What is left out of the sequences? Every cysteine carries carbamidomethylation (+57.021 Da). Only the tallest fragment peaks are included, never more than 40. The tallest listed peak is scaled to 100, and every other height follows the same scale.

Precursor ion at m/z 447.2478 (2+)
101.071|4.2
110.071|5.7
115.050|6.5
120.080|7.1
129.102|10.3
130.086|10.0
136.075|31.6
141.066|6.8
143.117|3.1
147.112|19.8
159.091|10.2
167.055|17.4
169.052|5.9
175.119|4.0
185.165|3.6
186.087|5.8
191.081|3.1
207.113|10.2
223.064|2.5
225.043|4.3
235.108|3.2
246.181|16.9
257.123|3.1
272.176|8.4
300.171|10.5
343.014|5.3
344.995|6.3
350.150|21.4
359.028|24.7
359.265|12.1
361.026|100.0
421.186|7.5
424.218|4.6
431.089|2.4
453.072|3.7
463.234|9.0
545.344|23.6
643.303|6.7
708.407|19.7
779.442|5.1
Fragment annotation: y1 = 147.11; y2 = 246.18; y3 = 359.27; y4 = 545.34; y5 = 708.41; y6 = 779.44; b2 = 115.05; b3 = 186.09; y1-H2O = 129.10; y1-NH3 = 130.09; AYW internal = 421.19; YWL internal = 463.23; immonium Y = 136.08; immonium W = 159.09
Top candidate: GGAYWLVK
Certainty: high
PTMs: none | Precursor mass error: +0.4 ppm | Matched intensity: 40% | Bonds covered: 6 of 7 | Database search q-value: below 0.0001 | Precursor neutral mass: 892.481 Da | Residues whose order the peaks leave open: none

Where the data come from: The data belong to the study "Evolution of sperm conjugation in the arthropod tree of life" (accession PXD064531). Sample details: organism: Cuerna striata; material: spermatostyles (pooled from several males); extract: SDS-PAGE gel slice, in-gel tryptic digest; fraction: gel slice 4. Cleaved with trypsin. Instrument used: Orbitrap Fusion Lumos.